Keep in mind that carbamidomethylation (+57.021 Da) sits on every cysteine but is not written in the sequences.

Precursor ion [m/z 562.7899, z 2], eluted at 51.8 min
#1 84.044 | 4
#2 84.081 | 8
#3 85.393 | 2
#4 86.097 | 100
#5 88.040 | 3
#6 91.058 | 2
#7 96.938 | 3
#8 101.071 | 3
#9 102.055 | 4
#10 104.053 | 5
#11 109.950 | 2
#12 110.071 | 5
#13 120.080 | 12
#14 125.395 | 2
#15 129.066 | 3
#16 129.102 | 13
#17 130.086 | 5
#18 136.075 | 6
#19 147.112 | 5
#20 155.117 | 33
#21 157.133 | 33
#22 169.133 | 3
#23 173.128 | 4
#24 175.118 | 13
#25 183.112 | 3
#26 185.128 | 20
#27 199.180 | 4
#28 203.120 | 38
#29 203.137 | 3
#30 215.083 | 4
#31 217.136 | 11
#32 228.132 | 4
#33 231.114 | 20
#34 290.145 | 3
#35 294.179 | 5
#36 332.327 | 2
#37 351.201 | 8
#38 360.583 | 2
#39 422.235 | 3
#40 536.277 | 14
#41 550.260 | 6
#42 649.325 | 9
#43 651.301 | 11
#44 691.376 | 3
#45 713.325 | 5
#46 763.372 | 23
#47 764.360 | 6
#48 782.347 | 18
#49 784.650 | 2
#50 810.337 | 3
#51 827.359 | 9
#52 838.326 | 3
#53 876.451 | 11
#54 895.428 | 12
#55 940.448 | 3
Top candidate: ALINYM(ox)LDR [confident, 99%]
Chemical formula: C49H81N13O15S
Mass error: -3.8 ppm
Cleavages seen: 6 of 8
Protein match: Serine--tRNA ligase (serS, A0A0K2GAW0)
Neutral mass: 1123.565 Da
Stretches of unproven order: A1-L2, M6-L7
Fragment matches:
  86.097 imm(L/I)
  88.040 imm(D)
  104.053 imm(M)
  136.075 imm(Y)
  157.133 a2
  175.118 y1
  185.128 b2
  290.145 y2
  550.260 y4
  649.325 y5-CH4SO
  713.325 y5
  763.372 y6-CH4SO
  810.337 y6-NH3
  827.359 y6
  876.451 y7-CH4SO
  940.448 y7
Likely interfering peptide: VMIMDGGAGFK, charge 2, m/z 563.27; its peaks: y1 147.112, b2 231.114, y2 294.179, y3 351.201, y4 422.235, y6 536.277, y7 651.301, y8 782.347, y9 895.428

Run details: organism=Nitrospira moscoviensis. Peptides were produced with trypsin as the protease. For these measurements the instrument was Q Exactive.